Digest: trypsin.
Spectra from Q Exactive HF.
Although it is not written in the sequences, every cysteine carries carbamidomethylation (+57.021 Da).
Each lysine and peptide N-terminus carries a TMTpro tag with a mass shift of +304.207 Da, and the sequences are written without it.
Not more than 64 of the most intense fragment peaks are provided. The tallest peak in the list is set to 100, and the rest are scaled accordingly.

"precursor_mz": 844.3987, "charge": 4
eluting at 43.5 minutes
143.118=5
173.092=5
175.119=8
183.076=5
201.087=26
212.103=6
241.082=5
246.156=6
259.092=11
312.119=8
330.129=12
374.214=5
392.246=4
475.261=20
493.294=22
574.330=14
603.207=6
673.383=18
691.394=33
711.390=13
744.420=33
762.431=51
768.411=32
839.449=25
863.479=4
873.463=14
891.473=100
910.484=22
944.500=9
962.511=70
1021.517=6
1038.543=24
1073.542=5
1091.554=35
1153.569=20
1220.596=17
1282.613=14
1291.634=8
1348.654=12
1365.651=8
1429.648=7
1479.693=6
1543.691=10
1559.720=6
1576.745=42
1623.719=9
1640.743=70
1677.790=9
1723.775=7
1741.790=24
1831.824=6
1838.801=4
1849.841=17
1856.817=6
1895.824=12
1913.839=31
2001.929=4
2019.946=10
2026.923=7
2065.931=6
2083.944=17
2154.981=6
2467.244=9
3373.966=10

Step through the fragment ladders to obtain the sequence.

The neutral mass calculated from the precursor m/z 844.3987 and charge 4+ is 3373.566 Da.

Stepping through the y ions from the C-terminus, beginning from water plus a proton (19.018):
y1 175.119: +156.101 = R
y2 246.156: +71.037 = A
y3 374.214: +128.058 = Q
y4 475.261: +101.047 = T
y5 574.330: +99.069 = V
y6 711.390: +137.060 = H
y7 768.411: +57.021 = G
y8 839.449: +71.038 = A
y9 910.484: +71.035 = A
y10 1038.543: +128.059 = Q
y11 1153.569: +115.026 = D
y12 1282.613: +129.044 = E
y13 1429.648: +147.035 = M(+15.99)
y14 1543.691: +114.043 = N
y15 1640.743: +97.052 = P
y16 1741.790: +101.047 = T
y17 1856.817: +115.027 = D
y18 1913.839: +57.022 = G
y19 2026.923: +113.084 = L/I
y20 2083.944: +57.021 = G
y21 2154.981: +71.037 = A
Whole peptide (MH+) minus the last y ion: 1219.59 = an open gap

b ions, from the N-terminus, starting at a proton (1.007):
b1 392.246: +391.239 = S with the terminal +304.21
b2 493.294: +101.048 = T
b4 691.394: +198.100 = tentatively P + T, order unknown
b5 762.431: +71.037 = A
b6 891.473: +129.042 = E
b7 962.511: +71.038 = A
b8 1091.554: +129.043 = E
b9 1220.596: +129.042 = E
b10 1291.634: +71.038 = A
b11 1348.654: +57.020 = G

These singly charged ions give only part of the sequence: ST{198.100}AEAEEAGLGDTPNM(+15.99)EDQAAGHVTQAR. Any L could be I.

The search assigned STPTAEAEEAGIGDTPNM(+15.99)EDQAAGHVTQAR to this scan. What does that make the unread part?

198.100: PT, 198.100 by calculation
The peptide's calculated mass is 3373.565 Da.

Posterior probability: 99%
Fragment matches: 175.119 (y1); 246.156 (y2); 374.214 (y3); 475.261 (y4); 574.330 (y5); 711.390 (y6); 768.411 (y7); 839.449 (y8); 910.484 (y9); 1038.543 (y10); 1153.569 (y11); 1282.613 (y12); 1429.648 (y13); 1543.691 (y14); 1640.743 (y15); 1741.790 (y16); 1856.817 (y17); 1913.839 (y18); 2026.923 (y19); 2083.944 (y20); 2154.981 (y21); 392.246 (b1); 493.294 (b2); 691.394 (b4); 762.431 (b5); 891.473 (b6); 962.511 (b7); 1091.554 (b8); 1220.596 (b9); 1291.634 (b10); 1348.654 (b11); 1021.517 (y10-NH3); 1365.651 (y13-CH4SO); 1479.693 (y14-CH4SO); 1576.745 (y15-CH4SO); 1623.719 (y15-NH3); 1677.790 (y16-CH4SO); 1723.775 (y16-H2O); 1838.801 (y17-H2O); 1849.841 (y18-CH4SO); 1895.824 (y18-H2O); 2019.946 (y20-CH4SO); 2065.931 (y20-H2O); 673.383 (b4-H2O); 744.420 (b5-H2O); 873.463 (b6-H2O); 944.500 (b7-H2O); 1073.542 (b8-H2O); 863.479 (a6); 173.092 (int. TA); 183.076 (int. AE-H2O); 201.087 (int. AE); 212.103 (int. PN); 241.082 (int. EE-H2O); 259.092 (int. EE); 312.119 (int. EAE-H2O); 330.129 (int. EAE); 603.207 (int. PNM(+15.99)ED)